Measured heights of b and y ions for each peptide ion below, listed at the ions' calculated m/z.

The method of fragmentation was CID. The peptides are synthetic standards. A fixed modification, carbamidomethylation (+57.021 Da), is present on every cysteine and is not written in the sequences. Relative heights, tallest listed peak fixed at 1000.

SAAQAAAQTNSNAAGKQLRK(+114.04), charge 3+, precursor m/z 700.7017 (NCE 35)
230.114 = 50 = b(3)
261.156 = 10 = y(1)
358.172 = 70 = b(4)
393.751 = 80 = y(5)++
417.257 = 20 = y(2)
422.262 = 60 = y(6)++
429.209 = 160 = b(5)
493.299 = 20 = y(8)++
500.246 = 160 = b(6)
530.341 = 20 = y(3)
550.320 = 30 = y(9)++
571.283 = 130 = b(7)
650.858 = 140 = y(11)++
658.399 = 50 = y(4)
765.411 = 740 = y(13)++
786.494 = 20 = y(5)
800.929 = 910 = y(14)++
836.448 = 1000 = y(15)++
843.516 = 50 = y(6)
871.966 = 600 = y(16)++
914.433 = 30 = b(10)
920.475 = 30 = b(19)++
935.996 = 150 = y(17)++
971.514 = 190 = y(18)++
985.590 = 10 = y(8)

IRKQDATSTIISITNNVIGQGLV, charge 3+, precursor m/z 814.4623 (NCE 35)
288.192 = 20 = y(3)
398.287 = 10 = b(3)
407.233 = 20 = b(7)++
416.250 = 10 = y(4)
450.749 = 20 = b(8)++
473.272 = 80 = y(5)
501.272 = 60 = b(9)++
526.346 = 20 = b(4)
557.814 = 210 = b(10)++
586.356 = 40 = y(6)
614.356 = 560 = b(11)++
641.373 = 20 = b(5)
657.872 = 110 = b(12)++
685.424 = 30 = y(7)
712.410 = 60 = b(6)
714.414 = 380 = b(13)++
764.938 = 240 = b(14)++
799.467 = 140 = y(8)
878.981 = 40 = b(16)++
913.510 = 80 = y(9)
928.515 = 270 = b(17)++
985.057 = 700 = b(18)++
1001.537 = 20 = b(9)
1013.568 = 90 = b(19)++
1014.558 = 230 = y(10)
1077.598 = 340 = b(20)++
1086.597 = 10 = y(21)++
1106.108 = 1000 = b(21)++
1114.621 = 20 = b(10)
1127.642 = 40 = y(11)
1162.650 = 320 = b(22)++
1164.648 = 20 = y(22)++
1214.674 = 250 = y(12)
1327.758 = 70 = y(13)

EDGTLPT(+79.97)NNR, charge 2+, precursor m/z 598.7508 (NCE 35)
175.119 = 10 = y(1)
289.162 = 30 = y(2)
341.139 = 20 = y(5)++
403.146 = 60 = b(4)
448.205 = 10 = y(7)++
476.716 = 40 = y(8)++
516.230 = 210 = b(5)
534.229 = 60 = y(9)++
584.219 = 120 = y(4)
613.283 = 20 = b(6)
681.272 = 1000 = y(5)
794.297 = 120 = b(7)
895.403 = 20 = y(7)
952.425 = 20 = y(8)
1067.452 = 10 = y(9)

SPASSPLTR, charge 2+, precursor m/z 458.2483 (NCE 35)
175.119 = 40 = y(1)
185.092 = 330 = b(2)
243.655 = 60 = y(4)++
256.129 = 440 = b(3)
276.167 = 40 = y(2)
287.171 = 40 = y(5)++
343.161 = 240 = b(4)
366.206 = 40 = y(7)++
389.251 = 30 = y(3)
414.732 = 930 = y(8)++
430.193 = 190 = b(5)
486.303 = 860 = y(4)
573.336 = 760 = y(5)
640.330 = 20 = b(7)
660.367 = 1000 = y(6)
731.405 = 850 = y(7)
741.378 = 20 = b(8)